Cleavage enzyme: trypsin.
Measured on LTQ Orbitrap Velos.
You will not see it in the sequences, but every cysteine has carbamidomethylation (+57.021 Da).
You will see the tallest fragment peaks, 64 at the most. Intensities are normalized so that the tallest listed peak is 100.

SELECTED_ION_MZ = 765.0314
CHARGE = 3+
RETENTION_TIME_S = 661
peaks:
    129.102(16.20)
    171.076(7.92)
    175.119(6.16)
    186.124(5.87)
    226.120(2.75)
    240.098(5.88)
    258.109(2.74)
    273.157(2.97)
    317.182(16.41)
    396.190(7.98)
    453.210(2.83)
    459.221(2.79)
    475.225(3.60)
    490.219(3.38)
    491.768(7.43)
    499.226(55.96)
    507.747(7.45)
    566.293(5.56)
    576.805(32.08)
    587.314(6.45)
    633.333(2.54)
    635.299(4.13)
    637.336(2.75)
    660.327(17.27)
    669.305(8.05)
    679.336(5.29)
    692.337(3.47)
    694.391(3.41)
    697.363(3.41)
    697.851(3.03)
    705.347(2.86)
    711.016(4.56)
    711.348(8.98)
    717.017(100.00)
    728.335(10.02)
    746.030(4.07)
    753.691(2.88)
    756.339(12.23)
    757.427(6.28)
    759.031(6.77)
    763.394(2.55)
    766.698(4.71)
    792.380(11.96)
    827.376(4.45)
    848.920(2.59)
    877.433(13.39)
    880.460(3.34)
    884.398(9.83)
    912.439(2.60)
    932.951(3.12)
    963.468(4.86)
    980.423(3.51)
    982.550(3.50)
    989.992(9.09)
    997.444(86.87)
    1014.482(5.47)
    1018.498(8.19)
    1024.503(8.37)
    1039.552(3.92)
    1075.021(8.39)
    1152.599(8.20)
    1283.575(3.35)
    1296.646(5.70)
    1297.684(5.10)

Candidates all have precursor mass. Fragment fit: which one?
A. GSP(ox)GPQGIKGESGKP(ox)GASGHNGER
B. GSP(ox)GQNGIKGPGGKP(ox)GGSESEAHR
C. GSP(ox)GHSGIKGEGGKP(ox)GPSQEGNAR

Answer: A (GSP(ox)GPQGIKGESGKP(ox)GASGHNGER). Series b and y, matched ions: 20 for A, 8 for B and 5 for C.

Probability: 90%
Matched peaks: 175.12 = y1, 475.23 = y4, 669.31 = y6, 756.34 = y7, 827.38 = y8, 884.40 = y9, 997.44 = y10, 499.23 = y10^2+, 635.30 = y13^2+, 728.34 = y15^2+, 792.38 = y16^2+, 848.92 = y17^2+, 877.43 = y18^2+, 989.99 = y20^2+, 1018.50 = y21^2+, 679.34 = y21^3+, 1075.02 = y22^2+, 717.02 = y22^3+, 746.03 = y23^3+, 258.11 = b3, 1024.50 = b11, 1296.65 = b14, 705.35 = b15^2+, 980.42 = y10-NH3, 490.22 = y10-H2O^2+, 932.95 = y19-NH3^2+, 240.10 = b3-H2O, 692.34 = b8-H2O, 759.03 = prec-H2O^3+, 171.08 = internal P(ox)G, 186.12 = internal KG, 226.12 = internal PQ, 273.16 = internal SGK, 396.19 = internal P(ox)GPQ, 453.21 = internal P(ox)GPQG, 566.29 = internal P(ox)GPQGI